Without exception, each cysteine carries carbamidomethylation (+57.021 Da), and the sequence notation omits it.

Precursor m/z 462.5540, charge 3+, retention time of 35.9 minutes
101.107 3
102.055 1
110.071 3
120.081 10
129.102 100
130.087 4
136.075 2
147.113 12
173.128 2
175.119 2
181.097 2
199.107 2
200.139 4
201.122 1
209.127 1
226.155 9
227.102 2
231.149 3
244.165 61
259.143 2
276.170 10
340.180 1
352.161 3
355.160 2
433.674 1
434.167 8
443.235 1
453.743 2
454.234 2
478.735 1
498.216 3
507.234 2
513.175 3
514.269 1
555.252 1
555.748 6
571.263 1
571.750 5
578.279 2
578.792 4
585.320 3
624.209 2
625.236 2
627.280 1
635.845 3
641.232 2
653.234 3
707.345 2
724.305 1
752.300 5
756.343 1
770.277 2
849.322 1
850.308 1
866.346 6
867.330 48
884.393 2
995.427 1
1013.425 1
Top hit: FKPEQ(+0.98)CHVDPK (confidence 80%)
Neutral mass: 1384.640 Da
Peak labels: 101.107: K immonium, 102.055: E immonium, 110.071: H immonium, 120.081: F immonium, 129.102: y1-18, 130.087: y1-17, 147.113: y1, 226.155: y2-18, 244.165: y2, 259.143: b2-17, 276.170: b2, 352.161: internal HVD, 498.216: y8-18^2+, 555.748: y9^2+, 571.750: b9^2+, 653.234: internal PEQ(+0.98)CH, 752.300: internal PEQ(+0.98)CHV, 884.393: y7, 995.427: y8-18

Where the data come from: Protein digestion was performed with trypsin. The measurements used Orbitrap Exploris 480 as the mass spectrometer and HCD for fragmentation.